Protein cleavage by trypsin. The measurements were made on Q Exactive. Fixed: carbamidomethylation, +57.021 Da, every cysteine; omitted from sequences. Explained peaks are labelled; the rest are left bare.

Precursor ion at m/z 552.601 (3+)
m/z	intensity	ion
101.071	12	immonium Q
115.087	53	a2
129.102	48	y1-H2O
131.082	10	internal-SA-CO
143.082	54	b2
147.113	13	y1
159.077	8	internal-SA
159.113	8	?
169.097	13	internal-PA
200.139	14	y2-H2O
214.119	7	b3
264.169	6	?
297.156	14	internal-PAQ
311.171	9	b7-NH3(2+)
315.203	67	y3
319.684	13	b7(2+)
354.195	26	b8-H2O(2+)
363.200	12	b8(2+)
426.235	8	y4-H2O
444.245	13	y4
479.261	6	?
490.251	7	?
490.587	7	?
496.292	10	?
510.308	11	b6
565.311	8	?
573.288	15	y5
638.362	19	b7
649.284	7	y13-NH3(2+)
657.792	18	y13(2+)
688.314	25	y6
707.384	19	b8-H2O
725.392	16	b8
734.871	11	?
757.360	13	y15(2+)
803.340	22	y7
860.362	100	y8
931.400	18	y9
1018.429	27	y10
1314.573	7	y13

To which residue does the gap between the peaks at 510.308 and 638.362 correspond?
They sit 128.054 apart, and that matches glutamine (Q) (residue mass 128.059).

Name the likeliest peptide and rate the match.
AAAKPAQSAGDDEEPAK (prob. 99%)

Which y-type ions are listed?
y1, y3, y4, y5, y6, y7, y8, y9, y10, y13 and y15.